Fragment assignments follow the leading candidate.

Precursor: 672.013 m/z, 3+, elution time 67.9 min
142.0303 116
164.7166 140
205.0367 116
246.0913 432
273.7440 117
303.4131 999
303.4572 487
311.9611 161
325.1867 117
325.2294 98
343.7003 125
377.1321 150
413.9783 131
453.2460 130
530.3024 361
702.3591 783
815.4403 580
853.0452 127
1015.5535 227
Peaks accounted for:
| m/z | ion |
|---|---|
| 246.0913 | b2 |
| 325.1867 | internal-PNL |
| 377.1321 | b3 |
| 453.2460 | internal-PNLQ |
| 530.3024 | y5 |
| 702.3591 | y7 |
| 815.4403 | y8 |
| 1015.5535 | y10 |
Proposed peptide: MNMVAPNLQSLIGDQVGAR
Estimated probability: 90%
Also possible: none
Mods: none
Chemical formula: C84H144N26O27S2
Bonds covered: 6 of 18
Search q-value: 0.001
Source protein: Nucleolar protein 56 (Dvir\GJ22835, B4LXU2)
Organism: Drosophila virilis
Observed mass: 2013.017 Da

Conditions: Sample species: Drosophila virilis. Conditions of this sample: treatment: FLAG pull-down of MSL2vir-FLAG; extract: anti-FLAG affinity purification, on-bead tryptic digest. Proteins were digested with trypsin. Instrument: Q Exactive HF, HCD.